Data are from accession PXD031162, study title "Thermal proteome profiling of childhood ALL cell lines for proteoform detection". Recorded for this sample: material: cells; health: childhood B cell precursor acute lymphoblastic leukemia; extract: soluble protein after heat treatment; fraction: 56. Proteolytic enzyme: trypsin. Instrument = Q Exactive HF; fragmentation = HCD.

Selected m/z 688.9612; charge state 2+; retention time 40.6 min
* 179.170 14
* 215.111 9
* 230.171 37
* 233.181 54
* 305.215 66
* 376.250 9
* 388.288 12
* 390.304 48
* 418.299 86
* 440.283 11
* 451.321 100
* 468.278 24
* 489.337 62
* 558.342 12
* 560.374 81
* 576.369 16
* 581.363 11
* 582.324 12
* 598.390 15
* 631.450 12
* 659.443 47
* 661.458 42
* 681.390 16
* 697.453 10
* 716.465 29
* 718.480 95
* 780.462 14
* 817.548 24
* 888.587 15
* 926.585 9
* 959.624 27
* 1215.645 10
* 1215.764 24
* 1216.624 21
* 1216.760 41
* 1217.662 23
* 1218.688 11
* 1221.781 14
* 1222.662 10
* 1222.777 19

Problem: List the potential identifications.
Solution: [TMTpro]-IAAVGPIK[TMTpro] (near certain)

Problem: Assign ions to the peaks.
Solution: 305.215 (cleaved tag), 390.304 (a1), 418.299 (b1), 451.321 (y1), 489.337 (b2), 560.374 (b3), 631.450 (a4), 659.443 (b4), 661.458 (y3), 716.465 (b5), 718.480 (y4), 817.548 (y5), 888.587 (y6), 959.624 (y7)

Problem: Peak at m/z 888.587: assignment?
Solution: The annotation at m/z 888.587 is y6, which stands for the last 6 residues (AVGPIK), charge 1+.

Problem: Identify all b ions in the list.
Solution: b1, b2, b3, b4 and b5.